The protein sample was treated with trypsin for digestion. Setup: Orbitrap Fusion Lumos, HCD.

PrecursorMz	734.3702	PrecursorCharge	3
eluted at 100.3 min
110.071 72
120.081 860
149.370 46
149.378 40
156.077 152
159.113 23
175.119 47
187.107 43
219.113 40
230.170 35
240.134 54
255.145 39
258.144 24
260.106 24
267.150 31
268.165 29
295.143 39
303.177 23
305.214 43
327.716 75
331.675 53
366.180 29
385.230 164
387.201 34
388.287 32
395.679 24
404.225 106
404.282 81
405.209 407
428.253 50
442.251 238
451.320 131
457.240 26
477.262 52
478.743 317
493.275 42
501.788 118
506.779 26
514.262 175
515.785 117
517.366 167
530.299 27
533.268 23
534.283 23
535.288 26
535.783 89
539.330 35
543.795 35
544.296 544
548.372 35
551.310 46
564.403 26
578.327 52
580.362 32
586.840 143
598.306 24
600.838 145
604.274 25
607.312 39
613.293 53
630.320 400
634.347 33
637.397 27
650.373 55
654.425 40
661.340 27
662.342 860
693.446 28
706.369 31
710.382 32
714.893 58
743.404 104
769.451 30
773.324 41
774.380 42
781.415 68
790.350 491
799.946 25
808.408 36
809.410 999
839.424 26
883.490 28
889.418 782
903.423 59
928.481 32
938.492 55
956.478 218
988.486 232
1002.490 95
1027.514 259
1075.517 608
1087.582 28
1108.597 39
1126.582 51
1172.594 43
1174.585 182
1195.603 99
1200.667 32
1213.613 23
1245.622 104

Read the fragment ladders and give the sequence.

Precursor m/z 734.3702, charge 3+, neutral mass 2200.089 Da.

y ions read from the C-terminal end; the starting point is water plus a proton (19.018):
y1 175.119: +156.101 = R
y? 303.177: +128.058 = possibly Q, or A + G (order not shown)
y? 404.225: +101.048 = T
y? 533.268: +129.043 = E
y? 630.320: +97.052 = P
y? 790.350: +160.030 = C(+57.02)
y? 889.418: +99.068 = V
y? 988.486: +99.068 = V
y? 1075.517: +87.031 = S
y? 1174.585: +99.068 = V
y? 1245.622: +71.037 = A
Going from the last y ion to the whole peptide (MH+): 955.47 = a gap, not read here

Series: b; read from: N-terminus; start: a proton (1.007):
b2 477.262: +476.255 = possibly D + G, after taking off the terminal +304.21 (order not shown)
b3 534.283: +57.021 = G
b4 662.342: +128.059 = Q
b5 809.410: +147.068 = F
b6 956.478: +147.068 = F
b7 1027.514: +71.036 = A
b8 1126.582: +99.068 = V
b9 1213.613: +87.031 = S

Together the steps give <476.255>GQFFAVSVVC[Carbamidomethyl]PET<128.058>R, with each open stretch written as its mass.

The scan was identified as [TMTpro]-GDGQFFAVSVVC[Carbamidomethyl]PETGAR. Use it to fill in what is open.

- [TMTpro]-GD: calculated 476.256, observed 476.255
- GA: calculated 128.059, observed 128.058
Peptide mass: 2200.091 Da (calculated).

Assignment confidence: almost certain
Peak annotations: 175.119 = y1 | 303.177 = y3 | 404.225 = y4 | 533.268 = y5 | 630.320 = y6 | 790.350 = y7 | 395.679 = y7++ | 889.418 = y8 | 988.486 = y9 | 1075.517 = y10 | 1174.585 = y11 | 1245.622 = y12 | 477.262 = b2 | 534.283 = b3 | 662.342 = b4 | 809.410 = b5 | 956.478 = b6 | 1027.514 = b7 | 1126.582 = b8 | 1213.613 = b9 | 387.201 = y4-NH3 | 613.293 = y6-NH3 | 773.324 = y7-NH3 | 1195.603 = b9-H2O | 634.347 = a4 | 781.415 = a5 | 928.481 = a6 | 159.113 = VS-CO internal | 187.107 = VS internal | 219.113 = FA internal | 240.134 = AVS-H2O internal | 258.144 = AVS internal | 260.106 = VC[Carbamidomethyl] internal | 267.150 = FF-CO internal | 295.143 = FF internal | 366.180 = FFA internal | 120.081 = imm. F | 305.214 = intact tag